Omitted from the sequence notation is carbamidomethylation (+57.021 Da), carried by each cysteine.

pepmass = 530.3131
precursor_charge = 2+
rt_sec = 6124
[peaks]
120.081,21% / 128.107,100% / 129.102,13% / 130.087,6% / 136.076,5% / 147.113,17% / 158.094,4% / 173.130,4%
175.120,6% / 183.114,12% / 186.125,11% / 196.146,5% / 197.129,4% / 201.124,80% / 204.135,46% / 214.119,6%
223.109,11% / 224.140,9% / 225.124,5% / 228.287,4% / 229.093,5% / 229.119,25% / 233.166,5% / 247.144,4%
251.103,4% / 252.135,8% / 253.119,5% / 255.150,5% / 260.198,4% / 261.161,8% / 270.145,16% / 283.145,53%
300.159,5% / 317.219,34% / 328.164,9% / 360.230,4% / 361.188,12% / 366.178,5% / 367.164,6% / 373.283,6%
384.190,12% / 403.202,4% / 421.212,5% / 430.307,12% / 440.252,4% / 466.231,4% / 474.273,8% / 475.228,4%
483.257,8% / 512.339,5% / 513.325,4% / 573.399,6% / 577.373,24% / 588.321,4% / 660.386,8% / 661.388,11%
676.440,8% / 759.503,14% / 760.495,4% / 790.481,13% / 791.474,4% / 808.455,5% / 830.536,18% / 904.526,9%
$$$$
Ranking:
- [Acetyl]-LNNVFIIGK | tentative, 60%
Neutral mass: 1058.612 Da
Marked peaks: 147.113 y1+, 204.135 y2+, 317.219 y3+, 430.307 y4+, 577.373 y5+, 676.440 y6+, 790.481 y7+, 904.526 y8+, 270.145 b2+, 384.190 b3+, 483.257 b4+, 129.102 y1-H2O+, 130.087 y1-NH3+, 186.125 y2-H2O+, 252.135 b2-H2O+, 253.119 b2-NH3+, 366.178 b3-H2O+, 367.164 b3-NH3+, 466.231 b4-NH3+, 128.107 a1+, 214.119 int NV, 229.093 int NN, 233.166 int FI-CO, 247.144 int VF, 261.161 int FI, 328.164 int NNV, 360.230 int VFI, 361.188 int NVF, 474.273 int NVFI, 475.228 int NNVF, 120.081 imm F

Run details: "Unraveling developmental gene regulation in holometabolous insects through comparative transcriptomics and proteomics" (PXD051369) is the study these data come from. The sample analysed here came from Bombyx mori. Enzyme: trypsin. Fragmentation: HCD; instrument: Orbitrap Exploris 480.